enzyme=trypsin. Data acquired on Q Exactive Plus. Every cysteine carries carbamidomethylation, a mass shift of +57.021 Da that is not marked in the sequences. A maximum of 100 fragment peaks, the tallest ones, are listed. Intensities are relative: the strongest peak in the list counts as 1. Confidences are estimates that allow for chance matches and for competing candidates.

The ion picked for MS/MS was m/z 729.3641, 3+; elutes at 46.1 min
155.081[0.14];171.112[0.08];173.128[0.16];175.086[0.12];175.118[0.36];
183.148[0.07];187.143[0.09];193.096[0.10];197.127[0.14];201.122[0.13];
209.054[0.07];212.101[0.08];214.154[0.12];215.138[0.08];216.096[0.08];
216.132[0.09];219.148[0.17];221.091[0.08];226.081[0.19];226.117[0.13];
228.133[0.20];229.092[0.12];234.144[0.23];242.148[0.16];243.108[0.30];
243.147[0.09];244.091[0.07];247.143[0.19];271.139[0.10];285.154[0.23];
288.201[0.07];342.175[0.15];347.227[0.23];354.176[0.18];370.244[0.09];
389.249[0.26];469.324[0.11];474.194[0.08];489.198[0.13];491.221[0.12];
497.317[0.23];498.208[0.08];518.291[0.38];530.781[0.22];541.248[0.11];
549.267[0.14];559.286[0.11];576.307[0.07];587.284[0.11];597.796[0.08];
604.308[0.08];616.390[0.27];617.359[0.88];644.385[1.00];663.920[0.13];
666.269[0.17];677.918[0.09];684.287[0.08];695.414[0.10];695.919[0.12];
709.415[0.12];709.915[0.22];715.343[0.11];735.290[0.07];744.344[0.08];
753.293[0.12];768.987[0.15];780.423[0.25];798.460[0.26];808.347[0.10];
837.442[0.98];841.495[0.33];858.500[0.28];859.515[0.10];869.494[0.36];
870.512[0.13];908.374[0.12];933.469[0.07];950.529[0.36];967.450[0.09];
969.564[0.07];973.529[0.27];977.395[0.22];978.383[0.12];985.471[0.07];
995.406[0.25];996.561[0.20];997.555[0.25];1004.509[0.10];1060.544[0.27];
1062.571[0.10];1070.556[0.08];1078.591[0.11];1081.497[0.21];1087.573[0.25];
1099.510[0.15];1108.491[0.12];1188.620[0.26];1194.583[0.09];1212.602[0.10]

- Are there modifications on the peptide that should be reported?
  None to report.

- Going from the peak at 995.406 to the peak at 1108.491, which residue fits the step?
  Gap of 113.085 observed, consistent with residue mass 113.084 for leucine or isoleucine (L/I).

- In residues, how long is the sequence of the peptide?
  20 amino acid residues.

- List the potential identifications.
  - NQSKDGYDSIQIGYGNVLSK - confident, 99%

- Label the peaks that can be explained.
  y8 = 837.442, y6 = 617.359, y9 = 950.529, b2 = 243.108, y7 = 780.423, b9 = 995.406, y3 = 347.227, y2 = 234.144, b9-H2O = 977.395, b2-NH3 = 226.081, b9-H2O^2+ = 489.198, b10 = 1108.491, b8 = 908.374, b9-NH3 = 978.383, y10 = 1078.591, int. GNV = 271.139, y2-H2O = 216.132, y4-NH3^2+ = 215.138, b9^2+ = 498.208
Apparently also in the isolation window: IRQVFPGAQTNDQLVETIR [z=3] - y1 = 175.118, y2 = 288.201, y3 = 389.249, b4 = 497.317, y4 = 518.291, b5 = 644.385, b7 = 798.460, y7 = 858.500, b8 = 869.494, y8 = 973.529, b9 = 997.555, y9 = 1087.573, y10 = 1188.620